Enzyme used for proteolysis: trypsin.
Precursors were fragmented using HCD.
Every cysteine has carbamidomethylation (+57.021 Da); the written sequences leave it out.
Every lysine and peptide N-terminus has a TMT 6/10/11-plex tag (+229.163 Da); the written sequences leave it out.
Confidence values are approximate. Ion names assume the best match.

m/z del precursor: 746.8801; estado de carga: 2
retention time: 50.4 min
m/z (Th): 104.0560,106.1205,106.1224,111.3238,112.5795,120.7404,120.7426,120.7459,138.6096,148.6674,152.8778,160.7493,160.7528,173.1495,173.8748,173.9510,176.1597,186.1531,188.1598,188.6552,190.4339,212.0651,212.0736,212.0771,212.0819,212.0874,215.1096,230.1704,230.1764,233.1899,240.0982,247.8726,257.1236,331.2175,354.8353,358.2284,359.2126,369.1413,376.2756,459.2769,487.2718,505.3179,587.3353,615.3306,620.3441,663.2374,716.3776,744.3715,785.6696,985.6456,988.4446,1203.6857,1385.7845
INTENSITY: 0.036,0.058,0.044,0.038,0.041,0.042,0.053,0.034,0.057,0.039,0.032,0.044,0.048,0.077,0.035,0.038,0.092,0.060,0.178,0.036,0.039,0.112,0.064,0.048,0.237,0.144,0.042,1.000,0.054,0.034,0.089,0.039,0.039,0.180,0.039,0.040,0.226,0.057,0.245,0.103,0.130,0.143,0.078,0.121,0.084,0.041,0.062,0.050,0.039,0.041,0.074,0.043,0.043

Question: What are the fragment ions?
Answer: y1 = 376.2756; y2 = 505.3179; y3 = 620.3441; b1 = 359.2126; b2 = 487.2718; b3 = 615.3306; b4 = 744.3715; b6 = 988.4446; a1 = 331.2175; a2 = 459.2769; a3 = 587.3353; a4 = 716.3776; cleaved tag = 230.1704

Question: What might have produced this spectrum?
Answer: EQQEEDEK (confident)

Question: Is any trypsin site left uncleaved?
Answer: No.

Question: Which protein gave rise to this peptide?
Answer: LD11307p (Dmel\CG8545, A1Z909), residues 647 to 654 (not unique: other genes encoding it, 1).